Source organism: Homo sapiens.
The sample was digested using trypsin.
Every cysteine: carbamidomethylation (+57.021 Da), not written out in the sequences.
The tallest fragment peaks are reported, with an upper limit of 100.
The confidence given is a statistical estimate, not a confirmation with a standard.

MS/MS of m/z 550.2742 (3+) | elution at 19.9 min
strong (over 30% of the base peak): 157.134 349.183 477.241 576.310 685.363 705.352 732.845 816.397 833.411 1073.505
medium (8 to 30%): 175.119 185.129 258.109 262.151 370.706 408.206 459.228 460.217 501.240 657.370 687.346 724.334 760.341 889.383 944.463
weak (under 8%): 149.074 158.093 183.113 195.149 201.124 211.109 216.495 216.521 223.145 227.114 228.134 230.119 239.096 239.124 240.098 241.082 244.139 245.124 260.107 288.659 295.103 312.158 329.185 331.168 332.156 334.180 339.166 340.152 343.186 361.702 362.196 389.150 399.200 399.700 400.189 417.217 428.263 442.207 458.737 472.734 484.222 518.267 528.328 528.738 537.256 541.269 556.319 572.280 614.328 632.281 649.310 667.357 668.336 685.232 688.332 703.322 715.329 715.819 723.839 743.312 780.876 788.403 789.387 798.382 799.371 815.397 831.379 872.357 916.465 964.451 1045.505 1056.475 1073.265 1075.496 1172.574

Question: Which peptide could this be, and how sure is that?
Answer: ALSRQEMQEVQSSR
How sure: high, 99%
Alternatives: n/a

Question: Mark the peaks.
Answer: 157.134 -> a2; 158.093 -> y1-NH3; 175.119 -> y1; 183.113 -> int LS-H2O; 185.129 -> b2; 201.124 -> int LS; 228.134 -> int VQ; 230.119 -> y4-H2O^2; 239.124 -> y4^2; 240.098 -> int QE-H2O; 244.139 -> y2-H2O; 245.124 -> y2-NH3; 258.109 -> int QE; 260.107 -> int MQ; 262.151 -> y2; 288.659 -> y5^2; 332.156 -> y3-NH3; 334.180 -> b6-H2O^2; 343.186 -> b6^2; 349.183 -> y3; 389.150 -> int QEM; 399.700 -> b7-H2O^2; 400.189 -> b7-NH3^2; 408.206 -> y7-H2O^2; 428.263 -> b4; 459.228 -> y4-H2O; 460.217 -> y4-NH3; 472.734 -> b8^2; 477.241 -> y4; 501.240 -> int SRQE; 528.328 -> a5; 528.738 -> b9-NH3^2; 537.256 -> b9^2; 556.319 -> b5; 576.310 -> y5; 657.370 -> a6; 667.357 -> b6-H2O; 668.336 -> b6-NH3; 685.363 -> b6; 687.346 -> y6-H2O; 688.332 -> y6-NH3; 705.352 -> y6; 723.839 -> y12-H2O^2; 724.334 -> y12-NH3^2; 732.845 -> y12^2; 780.876 -> y13-NH3^2; 788.403 -> a7; 789.387 -> y13^2; 799.371 -> b7-NH3; 815.397 -> y7-H2O; 816.397 -> b7; 833.411 -> y7; 916.465 -> a8; 944.463 -> b8; 964.451 -> y8; 1045.505 -> a9; 1056.475 -> b9-NH3; 1073.505 -> b9; 1172.574 -> b10

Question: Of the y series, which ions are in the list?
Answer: y1, y2, y3, y4, y5, y6, y7, y8, y12 and y13.

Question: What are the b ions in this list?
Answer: b2, b4, b5, b6, b7, b8, b9 and b10.

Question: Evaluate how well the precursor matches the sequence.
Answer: The m/z should be 550.2739 in theory, so the error is +0.5 ppm.